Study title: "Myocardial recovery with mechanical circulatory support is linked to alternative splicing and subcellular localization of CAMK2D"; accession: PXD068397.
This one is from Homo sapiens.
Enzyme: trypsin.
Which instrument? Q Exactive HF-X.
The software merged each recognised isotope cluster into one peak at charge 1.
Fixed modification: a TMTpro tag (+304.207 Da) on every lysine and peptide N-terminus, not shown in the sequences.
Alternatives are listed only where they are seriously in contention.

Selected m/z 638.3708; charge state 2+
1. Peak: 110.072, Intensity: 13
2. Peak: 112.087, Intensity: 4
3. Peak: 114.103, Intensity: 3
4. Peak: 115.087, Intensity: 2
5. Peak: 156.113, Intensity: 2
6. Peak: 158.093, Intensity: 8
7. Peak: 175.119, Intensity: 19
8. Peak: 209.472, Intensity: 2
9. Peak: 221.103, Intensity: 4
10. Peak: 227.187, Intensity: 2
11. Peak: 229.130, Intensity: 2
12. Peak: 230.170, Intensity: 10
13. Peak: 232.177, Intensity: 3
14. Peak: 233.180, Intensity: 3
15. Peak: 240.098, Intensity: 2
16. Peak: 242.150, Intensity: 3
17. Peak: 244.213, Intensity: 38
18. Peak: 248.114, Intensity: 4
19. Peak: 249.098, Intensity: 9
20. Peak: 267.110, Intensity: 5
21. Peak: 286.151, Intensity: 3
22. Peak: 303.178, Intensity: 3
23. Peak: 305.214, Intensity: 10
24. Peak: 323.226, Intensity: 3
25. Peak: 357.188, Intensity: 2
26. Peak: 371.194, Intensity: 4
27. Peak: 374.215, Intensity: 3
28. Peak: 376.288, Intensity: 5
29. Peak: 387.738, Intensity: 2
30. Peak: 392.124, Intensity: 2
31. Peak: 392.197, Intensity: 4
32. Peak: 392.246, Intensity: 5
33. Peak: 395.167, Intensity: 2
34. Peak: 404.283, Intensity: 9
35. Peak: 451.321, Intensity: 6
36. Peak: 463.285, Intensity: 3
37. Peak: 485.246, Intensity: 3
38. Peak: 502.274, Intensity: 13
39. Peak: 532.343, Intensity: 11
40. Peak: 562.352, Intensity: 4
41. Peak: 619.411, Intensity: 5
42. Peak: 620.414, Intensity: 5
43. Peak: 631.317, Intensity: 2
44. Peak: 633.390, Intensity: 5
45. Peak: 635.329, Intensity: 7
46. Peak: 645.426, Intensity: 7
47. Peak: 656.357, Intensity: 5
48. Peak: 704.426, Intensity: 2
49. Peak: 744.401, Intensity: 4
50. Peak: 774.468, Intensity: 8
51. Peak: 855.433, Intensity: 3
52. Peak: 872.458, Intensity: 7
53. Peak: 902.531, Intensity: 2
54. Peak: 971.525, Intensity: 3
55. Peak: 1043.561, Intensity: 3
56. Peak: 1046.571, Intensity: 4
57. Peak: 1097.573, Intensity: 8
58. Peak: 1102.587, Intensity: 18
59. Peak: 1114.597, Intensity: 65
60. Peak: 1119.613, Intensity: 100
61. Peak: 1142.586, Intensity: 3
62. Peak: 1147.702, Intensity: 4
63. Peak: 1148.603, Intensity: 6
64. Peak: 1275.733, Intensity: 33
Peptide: VQLEQAGAR
Confidence: 99%
Mods: only the fixed ones | Theoretical neutral mass: 1274.7267 Da | Share of listed intensity explained: 30% | Backbone bonds with an ion: 7 of 8 | Source protein: Obscurin-like protein 1 (OBSL1, O75147) | Protein positions: 1315-1323 | Protein's organism: Homo sapiens | Neutral mass: 1274.727 Da | Order not shown by the fragments: G7-A8
Annotated peaks: 112.087 (Imm-R-NH3), 158.093 (y1-NH3), 175.119 (y1), 229.130 (y2-NH3), 286.151 (y3-NH3), 303.178 (y3), 305.214 (tag ion), 357.188 (y4-NH3), 371.194 (int. QLE), 374.215 (y4), 376.288 (a1), 404.283 (b1), 485.246 (y5-NH3), 502.274 (y5), 532.343 (b2), 631.317 (y6), 645.426 (b3), 744.401 (y7), 774.468 (b4), 855.433 (y8-NH3), 872.458 (y8), 902.531 (b5), 1275.733 (precursor)